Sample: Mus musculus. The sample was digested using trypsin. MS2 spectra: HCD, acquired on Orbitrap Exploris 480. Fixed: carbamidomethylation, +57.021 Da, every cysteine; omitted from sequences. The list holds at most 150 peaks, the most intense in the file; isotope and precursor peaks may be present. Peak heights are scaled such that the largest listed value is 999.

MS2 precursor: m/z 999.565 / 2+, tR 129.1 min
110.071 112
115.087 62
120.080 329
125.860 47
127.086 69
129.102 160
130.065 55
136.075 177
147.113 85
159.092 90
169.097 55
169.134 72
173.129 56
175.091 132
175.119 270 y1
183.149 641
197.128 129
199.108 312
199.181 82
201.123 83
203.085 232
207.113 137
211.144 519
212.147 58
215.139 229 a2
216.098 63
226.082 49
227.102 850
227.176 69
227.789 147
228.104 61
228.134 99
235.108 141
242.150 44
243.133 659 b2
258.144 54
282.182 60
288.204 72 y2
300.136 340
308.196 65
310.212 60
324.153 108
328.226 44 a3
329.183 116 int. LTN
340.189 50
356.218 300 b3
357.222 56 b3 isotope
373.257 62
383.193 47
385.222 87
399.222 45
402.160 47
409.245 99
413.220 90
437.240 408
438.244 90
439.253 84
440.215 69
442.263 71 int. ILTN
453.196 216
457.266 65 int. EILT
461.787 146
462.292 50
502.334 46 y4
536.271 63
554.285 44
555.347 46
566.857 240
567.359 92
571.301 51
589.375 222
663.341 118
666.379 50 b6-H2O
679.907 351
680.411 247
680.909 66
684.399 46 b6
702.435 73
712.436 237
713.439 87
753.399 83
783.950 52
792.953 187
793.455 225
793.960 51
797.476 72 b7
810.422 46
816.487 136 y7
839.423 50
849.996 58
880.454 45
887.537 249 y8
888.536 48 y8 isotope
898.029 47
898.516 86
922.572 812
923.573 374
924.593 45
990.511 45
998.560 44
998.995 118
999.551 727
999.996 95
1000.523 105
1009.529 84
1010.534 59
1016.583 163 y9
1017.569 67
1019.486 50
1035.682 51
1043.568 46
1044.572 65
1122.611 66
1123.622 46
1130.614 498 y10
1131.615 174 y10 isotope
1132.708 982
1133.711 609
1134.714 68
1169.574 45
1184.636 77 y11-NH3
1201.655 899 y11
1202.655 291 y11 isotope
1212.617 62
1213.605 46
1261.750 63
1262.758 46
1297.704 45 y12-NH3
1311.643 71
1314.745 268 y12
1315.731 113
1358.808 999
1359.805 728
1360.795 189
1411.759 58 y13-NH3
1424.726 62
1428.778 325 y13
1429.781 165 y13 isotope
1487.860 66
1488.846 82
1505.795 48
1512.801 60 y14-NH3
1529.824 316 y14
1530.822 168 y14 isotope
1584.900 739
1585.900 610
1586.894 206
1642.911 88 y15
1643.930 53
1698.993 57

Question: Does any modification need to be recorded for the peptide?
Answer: No reportable modification.

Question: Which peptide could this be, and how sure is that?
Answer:
- LEILTNLANEANISTLLR (confidence 0.99)